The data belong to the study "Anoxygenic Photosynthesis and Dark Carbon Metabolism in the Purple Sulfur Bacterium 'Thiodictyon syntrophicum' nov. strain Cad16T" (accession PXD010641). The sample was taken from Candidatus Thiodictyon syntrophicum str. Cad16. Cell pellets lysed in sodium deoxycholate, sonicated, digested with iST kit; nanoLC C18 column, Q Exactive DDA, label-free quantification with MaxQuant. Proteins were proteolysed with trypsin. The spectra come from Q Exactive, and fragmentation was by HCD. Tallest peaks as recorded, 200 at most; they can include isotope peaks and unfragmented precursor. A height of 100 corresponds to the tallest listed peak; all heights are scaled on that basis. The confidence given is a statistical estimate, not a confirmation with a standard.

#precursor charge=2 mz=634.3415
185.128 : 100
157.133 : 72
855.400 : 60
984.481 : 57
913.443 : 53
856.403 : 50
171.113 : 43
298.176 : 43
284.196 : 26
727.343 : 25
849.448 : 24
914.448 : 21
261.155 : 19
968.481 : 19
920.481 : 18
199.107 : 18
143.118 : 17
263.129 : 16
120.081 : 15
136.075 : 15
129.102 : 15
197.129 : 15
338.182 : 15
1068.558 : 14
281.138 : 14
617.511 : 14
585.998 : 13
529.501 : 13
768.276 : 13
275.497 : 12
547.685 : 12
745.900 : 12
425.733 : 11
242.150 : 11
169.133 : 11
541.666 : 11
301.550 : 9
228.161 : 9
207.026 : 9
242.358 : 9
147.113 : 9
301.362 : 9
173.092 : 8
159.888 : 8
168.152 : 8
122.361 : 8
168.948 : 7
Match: LAVASTM(ox)GFLNK
Confidence: probable
Monoisotopic mass: 1266.6642 Da; Intensity explained: 44%
Ions assigned:
imm. F 120.081
y1-H2O+ 129.102
y1+ 147.113
a2+ 157.133
b2+ 185.128
int. AVA 242.150
y2+ 261.155
b3+ 284.196
y8-CH4SO+ 849.448
y8+ 913.443
y8+ isotope 914.448
y9-CH4SO+ 920.481
y9+ 984.481